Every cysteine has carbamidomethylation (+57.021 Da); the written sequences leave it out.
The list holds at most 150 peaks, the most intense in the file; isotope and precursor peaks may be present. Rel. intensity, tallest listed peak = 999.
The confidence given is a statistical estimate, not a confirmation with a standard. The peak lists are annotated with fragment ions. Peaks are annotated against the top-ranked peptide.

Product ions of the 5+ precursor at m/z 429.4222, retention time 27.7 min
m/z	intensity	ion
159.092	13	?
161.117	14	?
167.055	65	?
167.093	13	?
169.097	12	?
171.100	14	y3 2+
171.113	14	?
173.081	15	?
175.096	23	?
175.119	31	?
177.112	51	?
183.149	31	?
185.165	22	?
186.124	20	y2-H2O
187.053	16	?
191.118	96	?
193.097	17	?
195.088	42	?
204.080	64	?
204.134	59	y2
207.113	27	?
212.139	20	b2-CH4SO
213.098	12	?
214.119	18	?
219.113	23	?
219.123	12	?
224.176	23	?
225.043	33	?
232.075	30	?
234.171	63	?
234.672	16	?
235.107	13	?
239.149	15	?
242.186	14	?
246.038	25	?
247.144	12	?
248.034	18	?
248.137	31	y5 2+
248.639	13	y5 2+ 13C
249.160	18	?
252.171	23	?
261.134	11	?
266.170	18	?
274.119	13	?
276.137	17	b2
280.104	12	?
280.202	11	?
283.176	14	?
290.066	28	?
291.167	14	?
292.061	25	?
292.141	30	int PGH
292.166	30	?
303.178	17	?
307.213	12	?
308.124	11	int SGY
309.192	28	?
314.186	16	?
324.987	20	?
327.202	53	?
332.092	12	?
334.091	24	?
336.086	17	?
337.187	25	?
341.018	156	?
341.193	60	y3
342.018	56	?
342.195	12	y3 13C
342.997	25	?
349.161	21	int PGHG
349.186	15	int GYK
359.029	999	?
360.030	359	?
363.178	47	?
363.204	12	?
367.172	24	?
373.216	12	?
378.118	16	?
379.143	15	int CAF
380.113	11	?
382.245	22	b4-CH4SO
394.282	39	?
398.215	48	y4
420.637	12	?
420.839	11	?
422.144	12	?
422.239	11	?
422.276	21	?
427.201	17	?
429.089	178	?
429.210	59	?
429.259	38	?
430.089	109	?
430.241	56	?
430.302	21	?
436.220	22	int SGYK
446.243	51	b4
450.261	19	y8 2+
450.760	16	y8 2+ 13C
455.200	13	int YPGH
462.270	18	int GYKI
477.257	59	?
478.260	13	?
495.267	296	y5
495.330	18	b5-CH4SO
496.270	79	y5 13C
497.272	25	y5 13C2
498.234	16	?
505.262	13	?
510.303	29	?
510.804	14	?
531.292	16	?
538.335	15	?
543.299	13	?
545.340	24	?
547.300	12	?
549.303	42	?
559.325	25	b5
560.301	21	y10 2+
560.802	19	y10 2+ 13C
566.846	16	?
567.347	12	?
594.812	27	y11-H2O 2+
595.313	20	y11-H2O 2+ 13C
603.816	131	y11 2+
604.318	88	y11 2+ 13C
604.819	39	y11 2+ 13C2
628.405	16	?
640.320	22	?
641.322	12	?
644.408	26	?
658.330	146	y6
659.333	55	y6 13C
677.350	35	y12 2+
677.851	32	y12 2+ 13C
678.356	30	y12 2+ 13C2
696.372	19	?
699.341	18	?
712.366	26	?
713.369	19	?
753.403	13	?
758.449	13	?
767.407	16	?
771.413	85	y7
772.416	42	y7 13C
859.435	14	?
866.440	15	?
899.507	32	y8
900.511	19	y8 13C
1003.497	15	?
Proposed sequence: M(ox)KIGLCAFSGYKIYPGHGK
Confidence in the match: 99%
Chemical formula: C98H151N25O25S2
Theoretical neutral mass: 2142.0754 Da
Explained intensity: 30%
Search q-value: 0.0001
Measured neutral mass: 2142.075 Da
Order not fixed by the main ion series: M1-K2, I3-G4, C6-A7, G10-Y11, G18-K19

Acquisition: Organism: Drosophila melanogaster. Recorded for this sample: material: ovary; genotype: transgenic Zucchini-TurboID; treatment: bait: Zucchini-TurboID; extract: streptavidin-enriched biotinylated peptides. Digested with trypsin. Instrument: Orbitrap Eclipse, HCD.